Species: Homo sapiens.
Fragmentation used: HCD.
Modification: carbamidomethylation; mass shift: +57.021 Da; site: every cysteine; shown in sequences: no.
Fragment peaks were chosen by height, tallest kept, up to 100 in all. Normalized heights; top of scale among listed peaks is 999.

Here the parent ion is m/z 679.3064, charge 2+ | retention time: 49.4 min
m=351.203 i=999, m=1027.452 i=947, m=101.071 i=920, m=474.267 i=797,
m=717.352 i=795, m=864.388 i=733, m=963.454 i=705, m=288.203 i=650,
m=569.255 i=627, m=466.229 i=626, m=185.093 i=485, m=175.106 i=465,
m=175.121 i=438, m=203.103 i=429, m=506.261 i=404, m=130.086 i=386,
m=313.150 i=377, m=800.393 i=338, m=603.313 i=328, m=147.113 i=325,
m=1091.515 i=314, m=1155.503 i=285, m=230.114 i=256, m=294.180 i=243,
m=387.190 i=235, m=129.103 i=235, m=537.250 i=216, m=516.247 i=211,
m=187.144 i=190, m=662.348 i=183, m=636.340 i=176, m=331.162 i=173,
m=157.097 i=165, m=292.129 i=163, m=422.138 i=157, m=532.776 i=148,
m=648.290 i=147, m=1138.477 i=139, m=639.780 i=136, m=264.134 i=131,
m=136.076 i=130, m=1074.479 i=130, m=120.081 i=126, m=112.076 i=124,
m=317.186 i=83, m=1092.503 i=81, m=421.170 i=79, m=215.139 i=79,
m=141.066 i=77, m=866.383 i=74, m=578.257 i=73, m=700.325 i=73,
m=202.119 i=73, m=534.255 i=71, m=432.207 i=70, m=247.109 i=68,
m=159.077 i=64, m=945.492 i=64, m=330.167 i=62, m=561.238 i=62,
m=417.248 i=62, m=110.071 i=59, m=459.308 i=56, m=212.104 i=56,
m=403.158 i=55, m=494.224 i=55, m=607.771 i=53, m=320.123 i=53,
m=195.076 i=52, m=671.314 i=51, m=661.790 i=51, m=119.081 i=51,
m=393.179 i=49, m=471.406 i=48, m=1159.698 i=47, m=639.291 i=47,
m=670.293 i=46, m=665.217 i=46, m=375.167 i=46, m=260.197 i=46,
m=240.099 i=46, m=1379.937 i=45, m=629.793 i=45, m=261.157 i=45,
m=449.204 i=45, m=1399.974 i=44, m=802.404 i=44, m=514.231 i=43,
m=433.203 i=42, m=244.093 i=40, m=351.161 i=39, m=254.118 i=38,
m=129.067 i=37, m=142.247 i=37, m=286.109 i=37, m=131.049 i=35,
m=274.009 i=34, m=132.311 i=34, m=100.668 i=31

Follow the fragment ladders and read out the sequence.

The precursor ion (m/z 679.3064, charge 2+) has a neutral mass of 1356.598 Da.

y ladder (C-terminus first), start = water + proton (19.018):
y1 175.121: +156.103 = R
y2 288.203: +113.082 = L/I
y3 417.248: +129.045 = E
y4 474.267: +57.019 = G
y5 603.313: +129.046 = E
y6 717.352: +114.039 = N
y7 864.388: +147.036 = M(+15.99)
y8 1027.452: +163.064 = Y
y9 1155.503: +128.051 = Q
Remaining mass between the last y ion and MH+: 202.10 = tentatively T + T

Starting from a proton (1.007), the b series reads from the N-terminus:
b2 203.103: +202.096 = a gap that could be A + M, or T + T
b3 331.162: +128.059 = Q
b4 494.224: +163.062 = Y

These steps get as far as <202.096>QYM(ox)NEGELR, leaving the gaps open. Leu and Ile weigh the same, so both are written L.

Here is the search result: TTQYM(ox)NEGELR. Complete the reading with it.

- TT: calculated 202.095, observed 202.096
Total: 1356.598 Da calculated, 1356.598 Da from the precursor.

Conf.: 99%
What each peak is:
175.12 y1 +R
288.20 y2 +L
417.25 y3 +E
474.27 y4 +G
603.31 y5 +E
717.35 y6 +N
864.39 y7 +M(ox)
1027.45 y8 +Y
514.23 y8(2+)
1155.50 y9 +Q
578.26 y9(2+)
203.10 b2 +TT
331.16 b3 +Q
494.22 b4 +Y
700.33 y6-NH3
800.39 y7-CH4SO
963.45 y8-CH4SO
1091.52 y9-CH4SO
1138.48 y9-NH3
569.26 y9-H2O(2+)
185.09 b2-H2O
313.15 b3-H2O
175.11 a2
466.23 a4
670.29 parent-H2O(2+)
202.12 internal TQ-CO
212.10 internal TQ-H2O
230.11 internal TQ
244.09 internal NE
264.13 internal QY-CO
292.13 internal QY
375.17 internal TQY-H2O
393.18 internal TQY
101.07 imm. Q
136.08 imm. Y